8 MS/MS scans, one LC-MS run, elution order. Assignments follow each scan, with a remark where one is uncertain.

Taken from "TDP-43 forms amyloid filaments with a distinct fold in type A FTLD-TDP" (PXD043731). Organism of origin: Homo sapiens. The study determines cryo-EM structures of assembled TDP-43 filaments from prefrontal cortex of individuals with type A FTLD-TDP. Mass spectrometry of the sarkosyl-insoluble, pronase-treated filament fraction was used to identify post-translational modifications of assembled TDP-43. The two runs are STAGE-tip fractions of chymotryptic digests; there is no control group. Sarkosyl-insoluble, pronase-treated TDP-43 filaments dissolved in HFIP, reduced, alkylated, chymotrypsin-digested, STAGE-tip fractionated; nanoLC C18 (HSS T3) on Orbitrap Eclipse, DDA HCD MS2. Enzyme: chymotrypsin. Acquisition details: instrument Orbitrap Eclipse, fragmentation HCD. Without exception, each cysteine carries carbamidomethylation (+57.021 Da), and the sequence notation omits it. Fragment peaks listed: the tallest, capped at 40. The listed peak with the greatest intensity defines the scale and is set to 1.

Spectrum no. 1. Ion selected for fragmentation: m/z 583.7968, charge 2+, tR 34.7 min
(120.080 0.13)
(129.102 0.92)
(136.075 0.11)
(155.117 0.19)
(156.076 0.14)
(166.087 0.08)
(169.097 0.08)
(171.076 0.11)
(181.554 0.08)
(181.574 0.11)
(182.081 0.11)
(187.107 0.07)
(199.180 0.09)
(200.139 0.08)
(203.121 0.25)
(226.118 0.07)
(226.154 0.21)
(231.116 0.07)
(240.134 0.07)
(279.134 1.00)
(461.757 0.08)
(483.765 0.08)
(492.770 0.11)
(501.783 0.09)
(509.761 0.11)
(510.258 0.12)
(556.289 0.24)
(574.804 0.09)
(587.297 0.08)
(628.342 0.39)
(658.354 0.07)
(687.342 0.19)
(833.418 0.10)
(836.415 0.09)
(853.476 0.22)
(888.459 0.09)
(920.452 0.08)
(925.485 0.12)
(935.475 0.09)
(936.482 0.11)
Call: VMNKNISTPY
ID confidence: likely
Fragment ions:
136.08 → imm. Y
182.08 → y(1)
203.12 → a(2)
231.12 → b(2)
279.13 → y(2)
587.30 → b(5)
888.46 → b(8)
936.48 → y(8)

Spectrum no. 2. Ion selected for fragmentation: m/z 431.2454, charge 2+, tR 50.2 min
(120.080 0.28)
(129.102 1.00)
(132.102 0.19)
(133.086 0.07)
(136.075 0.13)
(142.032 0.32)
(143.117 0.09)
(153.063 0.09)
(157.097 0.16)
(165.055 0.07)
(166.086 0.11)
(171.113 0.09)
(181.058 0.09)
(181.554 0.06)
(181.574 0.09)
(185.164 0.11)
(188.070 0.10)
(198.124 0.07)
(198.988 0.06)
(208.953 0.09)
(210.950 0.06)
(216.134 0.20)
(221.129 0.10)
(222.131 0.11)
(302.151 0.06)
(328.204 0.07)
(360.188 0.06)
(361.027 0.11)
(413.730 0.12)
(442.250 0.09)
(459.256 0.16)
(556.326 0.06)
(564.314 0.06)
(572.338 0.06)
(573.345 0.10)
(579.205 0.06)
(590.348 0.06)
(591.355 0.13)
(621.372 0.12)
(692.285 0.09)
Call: not identified

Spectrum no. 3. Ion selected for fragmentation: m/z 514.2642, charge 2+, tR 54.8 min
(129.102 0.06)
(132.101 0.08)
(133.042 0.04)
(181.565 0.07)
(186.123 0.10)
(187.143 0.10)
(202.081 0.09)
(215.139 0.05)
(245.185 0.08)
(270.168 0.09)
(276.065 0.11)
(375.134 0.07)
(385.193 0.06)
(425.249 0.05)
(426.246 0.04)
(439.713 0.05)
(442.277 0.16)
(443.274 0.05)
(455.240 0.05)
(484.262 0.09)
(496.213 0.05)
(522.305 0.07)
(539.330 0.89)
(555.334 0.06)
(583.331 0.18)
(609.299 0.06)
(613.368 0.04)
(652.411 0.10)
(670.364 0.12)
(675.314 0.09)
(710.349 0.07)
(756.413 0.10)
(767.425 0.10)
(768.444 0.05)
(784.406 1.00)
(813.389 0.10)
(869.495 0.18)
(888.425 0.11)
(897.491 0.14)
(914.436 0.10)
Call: ITTQEHLW
ID confidence: likely
Fragment ions:
187.14 → a(2)
215.14 → b(2)
455.24 → y(3)
710.35 → b(6)
813.39 → y(6)
914.44 → y(7)

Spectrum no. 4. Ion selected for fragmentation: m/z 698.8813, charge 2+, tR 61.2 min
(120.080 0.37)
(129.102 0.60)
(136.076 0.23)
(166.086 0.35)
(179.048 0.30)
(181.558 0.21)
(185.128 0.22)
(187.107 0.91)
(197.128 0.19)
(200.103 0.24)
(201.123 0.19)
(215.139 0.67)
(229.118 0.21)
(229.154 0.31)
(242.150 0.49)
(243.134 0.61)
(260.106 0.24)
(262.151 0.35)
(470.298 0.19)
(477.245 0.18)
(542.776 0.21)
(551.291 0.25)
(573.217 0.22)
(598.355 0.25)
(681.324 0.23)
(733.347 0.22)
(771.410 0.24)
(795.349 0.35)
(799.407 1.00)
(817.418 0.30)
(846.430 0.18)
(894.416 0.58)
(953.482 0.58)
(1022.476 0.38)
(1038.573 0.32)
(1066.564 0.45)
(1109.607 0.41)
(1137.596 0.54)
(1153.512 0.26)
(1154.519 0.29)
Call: NQLRASEPGLAQL
ID confidence: very likely
Formula: C59H101N19O20; Monoisotopic mass: 1395.7470 Da; Residues whose order the peaks leave open: N1-E7, P8-G9, Q12-L13
Fragment ions:
242.15 → y(2)-H2O
243.13 → y(2)-NH3
477.25 → b(9)(2+)
598.36 → y(6)
771.41 → a(7)
799.41 → b(7)
953.48 → b(9)
1038.57 → a(10)
1066.56 → b(10)
1109.61 → a(11)
1137.60 → b(11)

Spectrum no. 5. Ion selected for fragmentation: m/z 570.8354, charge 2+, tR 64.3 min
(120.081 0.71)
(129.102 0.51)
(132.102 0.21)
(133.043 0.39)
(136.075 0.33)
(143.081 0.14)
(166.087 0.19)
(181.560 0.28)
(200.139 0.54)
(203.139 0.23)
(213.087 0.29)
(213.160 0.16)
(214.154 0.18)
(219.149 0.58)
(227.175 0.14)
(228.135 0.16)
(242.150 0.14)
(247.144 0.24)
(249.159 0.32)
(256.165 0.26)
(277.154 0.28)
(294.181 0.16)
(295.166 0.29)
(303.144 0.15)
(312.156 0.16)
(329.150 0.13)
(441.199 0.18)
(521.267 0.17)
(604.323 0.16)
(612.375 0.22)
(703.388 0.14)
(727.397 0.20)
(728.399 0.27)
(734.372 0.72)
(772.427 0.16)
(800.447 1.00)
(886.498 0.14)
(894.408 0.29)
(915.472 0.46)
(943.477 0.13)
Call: AALLKDPTQAL
ID confidence: very likely
Formula: C51H89N13O16; Monoisotopic mass: 1139.6550 Da; Residues whose order the peaks leave open: K5-D6, P7-Q9
Fragment ions:
132.10 → y(1)
143.08 → b(2)
203.14 → y(2)
256.17 → b(3)
612.38 → b(6)
772.43 → y(7)

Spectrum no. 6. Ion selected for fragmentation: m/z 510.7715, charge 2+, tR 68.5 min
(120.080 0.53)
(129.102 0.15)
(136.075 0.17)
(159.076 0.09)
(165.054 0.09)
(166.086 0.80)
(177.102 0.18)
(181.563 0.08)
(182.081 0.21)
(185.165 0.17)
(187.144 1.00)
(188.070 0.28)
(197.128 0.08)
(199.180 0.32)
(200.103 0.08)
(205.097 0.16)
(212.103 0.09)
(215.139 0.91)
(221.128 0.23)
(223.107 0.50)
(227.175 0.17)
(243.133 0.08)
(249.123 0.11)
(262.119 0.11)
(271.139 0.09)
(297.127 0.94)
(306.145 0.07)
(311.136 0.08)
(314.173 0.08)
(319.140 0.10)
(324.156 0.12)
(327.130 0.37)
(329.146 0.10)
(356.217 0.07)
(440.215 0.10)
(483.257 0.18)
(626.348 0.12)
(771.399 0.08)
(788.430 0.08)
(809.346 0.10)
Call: LLEAQAATGF
ID confidence: near certain
Formula: C46H73N11O15; Monoisotopic mass: 1019.5288 Da; Residues whose order the peaks leave open: A4-A6
Fragment ions:
120.08 → imm. F
166.09 → y(1)
199.18 → a(2)
205.10 → y(2)-H2O
223.11 → y(2)
227.18 → b(2)
271.14 → AQA internal
306.15 → y(3)-H2O
311.14 → EAQ-H2O internal
314.17 → LEA internal
324.16 → y(3)
329.15 → EAQ internal
356.22 → b(3)
626.35 → b(6)

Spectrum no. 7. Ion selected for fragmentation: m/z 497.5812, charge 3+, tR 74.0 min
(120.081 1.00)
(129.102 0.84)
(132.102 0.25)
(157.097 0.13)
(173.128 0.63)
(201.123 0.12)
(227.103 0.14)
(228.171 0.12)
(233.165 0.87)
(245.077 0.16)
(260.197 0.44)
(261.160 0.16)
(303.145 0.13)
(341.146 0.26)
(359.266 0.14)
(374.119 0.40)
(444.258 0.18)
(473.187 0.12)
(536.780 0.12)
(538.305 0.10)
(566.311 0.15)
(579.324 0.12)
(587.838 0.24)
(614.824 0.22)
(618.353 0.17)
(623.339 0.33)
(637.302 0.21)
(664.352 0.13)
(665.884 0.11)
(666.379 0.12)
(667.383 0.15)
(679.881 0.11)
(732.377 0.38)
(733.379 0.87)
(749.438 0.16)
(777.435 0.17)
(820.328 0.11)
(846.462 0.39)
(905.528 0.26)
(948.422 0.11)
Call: SIQTIKEDLCHF
ID confidence: very likely
Formula: C65H103N17O21S; Monoisotopic mass: 1489.7235 Da; Residues whose order the peaks leave open: S1-I2, Q3-I5, E7-C10, H11-F12
Fragment ions:
120.08 → imm. F
173.13 → a(2)
201.12 → b(2)
303.15 → y(2)
637.30 → y(10)-NH3(2+)
820.33 → y(6)
948.42 → y(7)

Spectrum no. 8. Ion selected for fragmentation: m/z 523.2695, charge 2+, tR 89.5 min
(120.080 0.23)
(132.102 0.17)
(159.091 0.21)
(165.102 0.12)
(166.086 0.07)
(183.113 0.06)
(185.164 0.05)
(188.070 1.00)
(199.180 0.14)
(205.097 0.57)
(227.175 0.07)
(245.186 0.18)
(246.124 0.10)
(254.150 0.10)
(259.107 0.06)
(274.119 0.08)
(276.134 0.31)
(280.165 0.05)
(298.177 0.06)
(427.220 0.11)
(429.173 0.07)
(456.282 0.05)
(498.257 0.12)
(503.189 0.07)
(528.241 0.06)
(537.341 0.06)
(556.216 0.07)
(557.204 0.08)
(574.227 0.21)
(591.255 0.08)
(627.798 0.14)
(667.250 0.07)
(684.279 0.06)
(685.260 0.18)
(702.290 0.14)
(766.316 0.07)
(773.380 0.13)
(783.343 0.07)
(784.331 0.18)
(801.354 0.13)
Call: SWDNAQVIL
ID confidence: toss-up
Lower-ranked matches: SWDNAQVLL, toss-up
The I/L forms fit the peaks equally well.
Fragment ions (top candidate):
132.10 → y(1)
159.09 → imm. W
227.18 → y(2)-H2O
245.19 → y(2)
246.12 → a(2)
274.12 → b(2)
429.17 → DNAQ internal
503.19 → b(4)
556.22 → b(5)-H2O
557.20 → b(5)-NH3
574.23 → b(5)
684.28 → b(6)-H2O
685.26 → b(6)-NH3
702.29 → b(6)
783.34 → b(7)-H2O
784.33 → b(7)-NH3
801.35 → b(7)